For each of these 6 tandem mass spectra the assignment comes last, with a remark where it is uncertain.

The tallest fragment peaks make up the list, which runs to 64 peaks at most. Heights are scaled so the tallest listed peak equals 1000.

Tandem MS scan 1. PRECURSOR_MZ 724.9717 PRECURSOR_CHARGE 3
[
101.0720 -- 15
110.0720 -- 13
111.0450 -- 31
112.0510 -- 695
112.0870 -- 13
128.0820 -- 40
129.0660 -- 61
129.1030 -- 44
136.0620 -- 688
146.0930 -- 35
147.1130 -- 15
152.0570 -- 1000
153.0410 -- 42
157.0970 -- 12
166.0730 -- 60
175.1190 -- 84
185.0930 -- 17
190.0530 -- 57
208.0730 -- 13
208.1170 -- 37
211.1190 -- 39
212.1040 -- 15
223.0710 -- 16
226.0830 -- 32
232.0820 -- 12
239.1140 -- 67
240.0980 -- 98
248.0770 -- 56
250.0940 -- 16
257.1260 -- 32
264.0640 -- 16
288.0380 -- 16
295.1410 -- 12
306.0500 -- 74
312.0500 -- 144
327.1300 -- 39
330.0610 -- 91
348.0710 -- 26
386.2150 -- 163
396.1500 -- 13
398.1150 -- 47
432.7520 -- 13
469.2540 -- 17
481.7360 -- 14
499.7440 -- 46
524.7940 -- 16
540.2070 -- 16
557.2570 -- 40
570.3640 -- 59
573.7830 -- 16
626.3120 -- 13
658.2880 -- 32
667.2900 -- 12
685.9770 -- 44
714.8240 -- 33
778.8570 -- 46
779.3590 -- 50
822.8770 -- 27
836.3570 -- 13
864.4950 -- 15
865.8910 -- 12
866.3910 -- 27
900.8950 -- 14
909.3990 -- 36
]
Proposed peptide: QQSSSGAISDDNSGRDT(ph)PNR at M+1
Match probability: 80%
Runners-up: QQSSSGAISDDNS(ph)GRDTPNR at M+1, 10%
Fragment matches (first sequence): 101.07 a1; 112.09 R-NH3 immonium; 175.12 y1; 239.11 b2-H2O; 240.10 b2-NH3; 257.13 b2; 327.13 b3-NH3; 386.22 y3; 469.25 y4-H3PO4; 499.74 y9-H3PO4^2; 540.21 y9-NH3^2; 557.26 y10-H3PO4^2; 658.29 y12-H3PO4^2; 714.82 y13-H3PO4^2; 778.86 y15-H3PO4^2; 779.36 y15-H3PO4^2 isotope; 865.89 y17-H3PO4^2; 866.39 y17-H3PO4^2 isotope; 909.40 y18-H3PO4^2

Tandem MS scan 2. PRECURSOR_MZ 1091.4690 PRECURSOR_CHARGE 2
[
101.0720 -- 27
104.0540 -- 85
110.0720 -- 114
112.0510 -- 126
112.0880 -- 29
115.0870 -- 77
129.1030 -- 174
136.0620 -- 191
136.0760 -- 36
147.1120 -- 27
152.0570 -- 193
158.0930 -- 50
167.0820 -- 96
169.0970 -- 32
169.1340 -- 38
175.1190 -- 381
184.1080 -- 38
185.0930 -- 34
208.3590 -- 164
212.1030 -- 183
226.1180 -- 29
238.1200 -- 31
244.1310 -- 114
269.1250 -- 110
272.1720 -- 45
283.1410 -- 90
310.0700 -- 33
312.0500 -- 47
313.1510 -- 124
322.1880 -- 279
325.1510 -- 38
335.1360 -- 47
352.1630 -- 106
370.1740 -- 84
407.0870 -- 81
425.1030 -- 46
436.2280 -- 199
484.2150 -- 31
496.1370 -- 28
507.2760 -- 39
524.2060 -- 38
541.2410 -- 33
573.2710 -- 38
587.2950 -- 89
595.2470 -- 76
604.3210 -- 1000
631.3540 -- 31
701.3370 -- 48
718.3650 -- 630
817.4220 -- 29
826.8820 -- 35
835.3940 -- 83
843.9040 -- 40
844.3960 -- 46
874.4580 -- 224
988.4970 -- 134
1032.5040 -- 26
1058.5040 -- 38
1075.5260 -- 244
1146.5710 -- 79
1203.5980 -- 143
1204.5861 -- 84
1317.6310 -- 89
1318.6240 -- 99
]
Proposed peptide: C(triox)GTDAPNGTNGASNGVNPANFR
Match probability: 85%
Runners-up: another sequence or form, 15%
Fragment matches: 112.09 R-NH3 immonium; 158.09 y1-NH3; 169.10 internal AP; 175.12 y1; 184.11 internal PN-CO; 212.10 internal PN; 269.13 internal PNG; 283.14 internal APN; 310.07 b3; 322.19 y2; 370.17 internal PNGT; 407.09 b4-H2O; 425.10 b4; 436.23 y3; 484.22 internal PNGTN; 496.14 b5; 507.28 y4; 541.24 internal PNGTNG; 587.30 y5-NH3; 604.32 y5; 701.34 y6-NH3; 718.37 y6; 817.42 y7; 835.39 y17-NH3^2; 843.90 y17^2; 874.46 y8; 988.50 y9; 1058.50 y10-NH3; 1075.53 y10; 1146.57 y11; 1203.60 y12; 1317.63 y13; 1318.62 y13 isotope

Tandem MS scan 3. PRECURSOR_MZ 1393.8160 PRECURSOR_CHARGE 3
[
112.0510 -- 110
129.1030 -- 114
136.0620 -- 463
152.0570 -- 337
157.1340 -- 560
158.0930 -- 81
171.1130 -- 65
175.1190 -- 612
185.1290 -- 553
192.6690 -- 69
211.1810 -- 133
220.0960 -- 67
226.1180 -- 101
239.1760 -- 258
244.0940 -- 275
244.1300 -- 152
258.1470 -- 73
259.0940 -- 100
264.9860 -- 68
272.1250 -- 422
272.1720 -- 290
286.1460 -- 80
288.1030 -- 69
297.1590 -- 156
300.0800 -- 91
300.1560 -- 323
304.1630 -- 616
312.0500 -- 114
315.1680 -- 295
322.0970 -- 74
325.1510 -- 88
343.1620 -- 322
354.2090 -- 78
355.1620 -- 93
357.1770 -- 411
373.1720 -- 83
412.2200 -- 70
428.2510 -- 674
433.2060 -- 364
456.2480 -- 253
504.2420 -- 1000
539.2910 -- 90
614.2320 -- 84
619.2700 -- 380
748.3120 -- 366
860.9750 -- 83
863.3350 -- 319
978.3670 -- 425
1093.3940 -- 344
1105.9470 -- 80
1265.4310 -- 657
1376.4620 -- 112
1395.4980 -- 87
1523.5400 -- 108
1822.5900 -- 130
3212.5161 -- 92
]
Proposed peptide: LADGVTEEDEEKDDDADS(ph)MLDS(ph)DEEGDDDDEDAEER at M+1
Match probability: 65%
Runners-up: LADGVT(ph)EEDEEKDDDADSMLDS(ph)DEEGDDDDEDAEER at M+1, 20%; LADGVT(ph)EEDEEKDDDADS(ph)MLDSDEEGDDDDEDAEER at M+1, 5%
Fragment matches (first sequence): 157.13 a2; 158.09 y1-NH3; 175.12 y1; 185.13 b2; 244.09 internal ADG; 244.13 internal KD; 258.15 internal EK; 259.09 internal EE; 272.13 internal DGV; 300.16 b3; 304.16 y2; 343.16 internal ADGV; 355.16 internal EKD-H2O; 357.18 b4; 373.17 internal EKD; 428.25 a5; 433.21 y3; 456.25 b5; 504.24 y4; 619.27 y5; 748.31 y6; 863.34 y7; 978.37 y8; 1093.39 y9; 1265.43 y11; 1376.46 y12-H2O; 1523.54 y13; 1822.59 y16-H3PO4

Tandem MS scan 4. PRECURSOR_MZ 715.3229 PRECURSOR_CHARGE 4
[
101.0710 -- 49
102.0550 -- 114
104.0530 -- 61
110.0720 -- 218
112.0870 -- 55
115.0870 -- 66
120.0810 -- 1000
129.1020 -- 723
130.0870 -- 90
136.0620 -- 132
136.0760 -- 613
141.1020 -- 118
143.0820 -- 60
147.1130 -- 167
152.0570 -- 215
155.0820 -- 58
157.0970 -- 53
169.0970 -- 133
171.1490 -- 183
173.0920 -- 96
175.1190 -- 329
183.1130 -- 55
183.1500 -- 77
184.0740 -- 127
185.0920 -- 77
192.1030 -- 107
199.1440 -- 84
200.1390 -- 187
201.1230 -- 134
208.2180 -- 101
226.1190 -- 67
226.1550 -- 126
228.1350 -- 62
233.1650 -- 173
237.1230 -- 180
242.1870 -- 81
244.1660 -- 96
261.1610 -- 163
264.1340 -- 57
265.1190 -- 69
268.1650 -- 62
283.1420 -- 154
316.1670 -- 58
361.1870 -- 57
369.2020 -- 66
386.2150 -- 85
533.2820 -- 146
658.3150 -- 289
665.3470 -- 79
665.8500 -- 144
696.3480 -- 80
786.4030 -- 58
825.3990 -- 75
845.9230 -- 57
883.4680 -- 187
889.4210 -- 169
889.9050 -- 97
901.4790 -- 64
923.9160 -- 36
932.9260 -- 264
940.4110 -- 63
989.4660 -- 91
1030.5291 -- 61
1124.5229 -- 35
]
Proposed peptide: VVST(ph)PANMLSGGGGGRPDSSNSTAAHGHR at M+1
Match probability: 35%
Runners-up: VVS(ph)TPANMLSGGGGGRPDSSNSTAAHGHR at M+1, 30%; VVS(ph)TPAN(deam)MLSGGGGGRPDSSNSTAAHGHR, 25%
Fragment matches (first sequence): 104.05 M immonium; 110.07 H immonium; 112.09 R-NH3 immonium; 171.15 a2; 175.12 y1; 199.14 b2; 268.17 b3-H2O; 369.20 y3; 889.42 y19^2; 923.92 y20-H2O^2; 932.93 y20^2; 989.47 y21^2; 1124.52 y11

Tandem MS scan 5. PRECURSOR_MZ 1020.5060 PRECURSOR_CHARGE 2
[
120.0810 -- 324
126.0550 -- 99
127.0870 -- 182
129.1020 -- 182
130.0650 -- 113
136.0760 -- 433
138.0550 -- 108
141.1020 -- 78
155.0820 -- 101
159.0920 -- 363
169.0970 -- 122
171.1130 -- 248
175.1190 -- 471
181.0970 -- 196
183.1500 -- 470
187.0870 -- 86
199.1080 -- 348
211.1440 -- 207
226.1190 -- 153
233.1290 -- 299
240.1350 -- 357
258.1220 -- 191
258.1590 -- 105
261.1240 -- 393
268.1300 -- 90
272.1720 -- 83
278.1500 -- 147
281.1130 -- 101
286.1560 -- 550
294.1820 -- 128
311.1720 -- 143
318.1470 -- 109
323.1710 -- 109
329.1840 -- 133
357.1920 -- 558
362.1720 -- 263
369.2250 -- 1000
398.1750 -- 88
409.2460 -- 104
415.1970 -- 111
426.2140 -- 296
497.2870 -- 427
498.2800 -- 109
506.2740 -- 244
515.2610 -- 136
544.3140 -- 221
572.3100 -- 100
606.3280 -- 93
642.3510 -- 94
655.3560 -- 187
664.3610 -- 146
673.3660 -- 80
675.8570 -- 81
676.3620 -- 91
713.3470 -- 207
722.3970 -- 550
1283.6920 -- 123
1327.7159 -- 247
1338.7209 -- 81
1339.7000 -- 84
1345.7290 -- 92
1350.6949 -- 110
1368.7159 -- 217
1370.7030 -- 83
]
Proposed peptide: VWAVS(ph)APPQLTSPQPGPAR at M+1
Match probability: 20%
Runners-up: YPTPIPTSSTGILS(ph)SSPPR at M+2, 15%; YPTPIPTSSTGILSSS(ph)PPR at M+2, 10%; another sequence or form, 55%
Fragment matches (first sequence): 159.09 W immonium; 175.12 y1; 226.12 internal GPA; 258.16 a2; 286.16 b2; 323.17 internal PPQ; 357.19 b3; 497.29 y5; 664.36 y13-H2O^2; 673.37 y13^2; 722.40 y7; 1327.72 y13-H2O; 1345.73 y13

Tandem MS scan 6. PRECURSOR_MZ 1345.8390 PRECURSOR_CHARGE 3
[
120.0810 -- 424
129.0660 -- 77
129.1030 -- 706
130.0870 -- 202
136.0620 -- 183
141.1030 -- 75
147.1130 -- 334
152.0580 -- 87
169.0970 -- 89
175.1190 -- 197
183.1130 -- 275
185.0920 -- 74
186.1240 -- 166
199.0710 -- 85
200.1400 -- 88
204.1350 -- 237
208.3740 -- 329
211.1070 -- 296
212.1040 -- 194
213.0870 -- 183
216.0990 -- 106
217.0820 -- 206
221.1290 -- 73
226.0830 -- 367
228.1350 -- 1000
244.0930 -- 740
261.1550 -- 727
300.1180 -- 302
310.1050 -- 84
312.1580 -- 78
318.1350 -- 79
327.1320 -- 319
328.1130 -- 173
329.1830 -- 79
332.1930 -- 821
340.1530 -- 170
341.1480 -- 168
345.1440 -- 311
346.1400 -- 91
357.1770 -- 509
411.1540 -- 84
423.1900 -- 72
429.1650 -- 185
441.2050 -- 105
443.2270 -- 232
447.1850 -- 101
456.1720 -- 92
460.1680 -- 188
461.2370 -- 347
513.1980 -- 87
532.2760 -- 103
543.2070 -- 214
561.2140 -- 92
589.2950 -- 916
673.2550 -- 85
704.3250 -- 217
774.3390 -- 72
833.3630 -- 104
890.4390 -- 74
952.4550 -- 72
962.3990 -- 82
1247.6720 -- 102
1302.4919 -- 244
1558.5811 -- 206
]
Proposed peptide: INETDTFGPNEDGDC(cam)GFEFDEDRDS(ph)EEEDGAEAGGK at M+2
Match probability: 55%
Runners-up: INETDT(ph)FGPNEDGDC(cam)GFEFDEDRDSEEEDGAEAGGK at M+2, 30%; another sequence or form, 15%
Fragment matches (first sequence): 120.08 F immonium; 129.07 internal GA; 129.10 y1-H2O; 130.09 y1-NH3; 147.11 y1; 186.12 y2-H2O; 199.07 internal TD-H2O; 200.14 a2; 204.14 y2; 211.11 b2-NH3; 212.10 internal PN; 216.10 internal NE-CO; 217.08 internal TD; 226.08 internal NE-H2O; 228.14 b2; 244.09 internal NE; 261.16 y3; 327.13 internal NET-H2O; 329.18 a3; 332.19 y4; 340.15 b3-NH3; 341.15 internal PNE; 345.14 internal NET; 357.18 b3; 441.21 b4-NH3; 443.23 y5-H2O; 456.17 internal PNED; 460.17 internal NETD; 461.24 y5; 513.20 internal PNEDG; 532.28 y6; 589.30 y7; 704.33 y8; 833.36 y9; 962.40 y10

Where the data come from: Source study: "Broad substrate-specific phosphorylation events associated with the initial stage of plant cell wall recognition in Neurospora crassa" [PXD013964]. The sample comes from Neurospora crassa. Protease used: trypsin. Tandem mass spectra were obtained on Q Exactive.